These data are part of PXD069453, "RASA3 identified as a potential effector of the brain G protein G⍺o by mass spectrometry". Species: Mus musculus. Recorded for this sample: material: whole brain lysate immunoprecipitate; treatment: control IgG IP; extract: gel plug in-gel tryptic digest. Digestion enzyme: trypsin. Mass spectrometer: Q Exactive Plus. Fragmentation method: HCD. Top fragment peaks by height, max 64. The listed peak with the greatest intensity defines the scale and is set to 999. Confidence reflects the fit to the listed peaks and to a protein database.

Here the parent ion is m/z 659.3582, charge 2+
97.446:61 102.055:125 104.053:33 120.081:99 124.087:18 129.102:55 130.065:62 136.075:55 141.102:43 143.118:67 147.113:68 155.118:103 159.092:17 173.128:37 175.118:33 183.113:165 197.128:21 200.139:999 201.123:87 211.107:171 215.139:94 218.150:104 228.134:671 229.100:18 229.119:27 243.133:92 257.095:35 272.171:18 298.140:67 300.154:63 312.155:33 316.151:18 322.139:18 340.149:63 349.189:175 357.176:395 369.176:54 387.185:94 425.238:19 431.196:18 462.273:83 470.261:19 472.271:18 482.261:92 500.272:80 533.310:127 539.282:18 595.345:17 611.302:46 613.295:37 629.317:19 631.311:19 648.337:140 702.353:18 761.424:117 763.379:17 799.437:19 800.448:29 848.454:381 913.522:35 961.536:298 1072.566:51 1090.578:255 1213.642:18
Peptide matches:
- NLEISIDALMAK (99%)
Modifications: none
Elemental formula: C57H100N14O19S
Calculated monoisotopic mass: 1316.7010 Da
Measured neutral mass: 1316.702 Da
Residues whose order the peaks leave open: N1-L2
Peak identities: 102.055 E immonium | 104.053 M immonium | 129.102 y(1)-H2O | 147.113 y(1) | 200.139 a(2) | 201.123 y(2)-NH3 | 211.107 b(2)-NH3 | 215.139 internal LE-CO | 218.150 y(2) | 228.134 b(2) | 229.119 internal ID | 243.133 internal LE | 298.140 internal SID-H2O | 300.154 internal IDA | 316.151 internal SID | 340.149 b(3)-NH3 | 349.189 y(3) | 357.176 b(3) | 387.185 internal SIDA | 431.196 internal DALM | 462.273 y(4) | 470.261 b(4) | 472.271 y(9)-H2O++ | 533.310 y(5) | 539.282 b(5)-H2O | 631.311 y(6)-NH3 | 648.337 y(6) | 761.424 y(7) | 848.454 y(8) | 961.536 y(9) | 1072.566 y(10)-H2O | 1090.578 y(10)